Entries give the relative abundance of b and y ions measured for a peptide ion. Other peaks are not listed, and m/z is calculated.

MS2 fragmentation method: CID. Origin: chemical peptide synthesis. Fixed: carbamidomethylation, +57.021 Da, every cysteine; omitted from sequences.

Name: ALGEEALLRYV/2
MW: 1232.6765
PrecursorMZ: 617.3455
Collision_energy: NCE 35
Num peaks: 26
185.128 9 b_2+
242.150 8 b_3+
281.150 499 y_2+
332.213 1 y_5++
367.732 1 y_6++
371.193 25 b_4+
432.253 5 y_7++
437.251 378 y_3+
477.274 580 b_9++
496.774 1 y_8++
500.235 52 b_5+
525.285 26 y_9++
550.335 300 y_4+
558.806 663 b_10++
571.272 77 b_6+
581.827 23 y_10++
663.419 114 y_5+
684.356 151 b_7+
734.456 82 y_6+
797.440 197 b_8+
863.499 90 y_7+
953.541 999 b_9+
992.541 8 y_8+
1049.563 88 y_9+
1116.605 56 b_10+
1162.647 1 y_10+

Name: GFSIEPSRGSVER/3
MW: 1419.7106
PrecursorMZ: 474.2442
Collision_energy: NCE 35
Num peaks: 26
175.119 7 y_1+
202.119 2 y_3++
205.097 158 b_2+
274.145 20 y_5++
292.129 49 b_3+
304.162 6 y_2+
352.196 7 y_6++
403.230 10 y_3+
437.725 8 b_8++
444.238 304 y_8++
466.235 31 b_9++
490.262 6 y_4+
508.760 272 y_9++
509.751 205 b_10++
534.256 37 b_5+
547.283 14 y_5+
559.285 3 b_11++
565.302 200 y_10++
608.818 999 y_11++
631.309 4 b_6+
682.352 7 y_12++
703.385 5 y_6+
718.341 2 b_7+
790.417 4 y_7+
887.469 1 y_8+
1117.564 1 b_11+

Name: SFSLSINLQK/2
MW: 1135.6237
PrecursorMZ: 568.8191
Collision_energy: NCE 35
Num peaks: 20
235.108 323 b_2+
275.171 70 y_2+
322.140 157 b_3+
351.711 27 y_6++
388.255 138 y_3+
408.253 13 y_7++
435.224 105 b_4+
451.769 159 y_8++
502.298 443 y_4+
522.256 112 b_5+
525.303 22 y_9++
615.382 435 y_5+
635.340 62 b_6+
702.414 788 y_6+
749.383 63 b_7+
815.499 236 y_7+
862.467 97 b_8+
902.531 999 y_8+
990.525 273 b_9+
1049.599 6 y_9+

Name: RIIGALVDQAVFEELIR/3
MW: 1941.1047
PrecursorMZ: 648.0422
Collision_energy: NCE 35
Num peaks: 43
201.147 1 y_3++
220.653 1 b_4++
256.171 1 b_5++
270.192 7 b_2+
288.203 301 y_2+
330.190 1 y_5++
362.247 26 b_7++
383.277 16 b_3+
401.287 87 y_3+
403.724 47 y_6++
419.761 22 b_8++
440.298 9 b_4+
453.258 66 y_7++
483.790 94 b_9++
488.777 15 y_8++
511.335 41 b_5+
519.309 706 b_10++
530.330 165 y_4+
552.806 36 y_9++
568.843 414 b_11++
610.320 52 y_10++
624.419 70 b_6+
642.377 14 b_12++
659.372 253 y_5+
706.898 238 b_13++
716.396 20 y_12++
723.488 113 b_7+
751.914 3 y_13++
771.420 403 b_14++
780.425 7 y_14++
806.441 724 y_6+
827.962 999 b_15++
838.515 29 b_8+
884.504 682 b_16++
905.509 288 y_7+
966.573 37 b_9+
976.546 68 y_8+
1037.610 99 b_10+
1104.605 24 y_9+
1136.679 49 b_11+
1219.632 19 y_10+
1283.747 4 b_12+
1318.700 4 y_11+

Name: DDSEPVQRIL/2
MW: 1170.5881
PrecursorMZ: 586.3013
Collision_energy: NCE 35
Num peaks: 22
231.061 36 b_2+
245.186 44 y_2+
314.711 5 y_5++
318.093 44 b_3+
363.237 107 y_6++
401.287 261 y_3+
427.758 50 y_7++
447.136 217 b_4+
464.212 195 b_8++
471.274 109 y_8++
520.754 980 b_9++
528.788 14 y_9++
529.346 138 y_4+
544.189 7 b_5+
628.414 23 y_5+
643.257 85 b_6+
725.467 999 y_6+
771.316 145 b_7+
854.509 60 y_7+
927.417 139 b_8+
941.541 22 y_8+
1040.501 60 b_9+

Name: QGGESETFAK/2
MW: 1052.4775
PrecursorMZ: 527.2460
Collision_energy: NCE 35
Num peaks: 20
186.087 26 b_2+
218.150 171 y_2+
243.109 20 b_3+
298.158 19 y_5++
365.218 270 y_3+
372.151 60 b_4+
406.195 43 y_7++
434.706 93 y_8++
459.183 8 b_5+
463.217 34 y_9++
466.266 697 y_4+
588.226 18 b_6+
595.309 342 y_5+
682.341 999 y_6+
689.274 27 b_7+
811.383 36 y_7+
836.342 239 b_8+
868.405 117 y_8+
907.379 27 b_9+
925.426 67 y_9+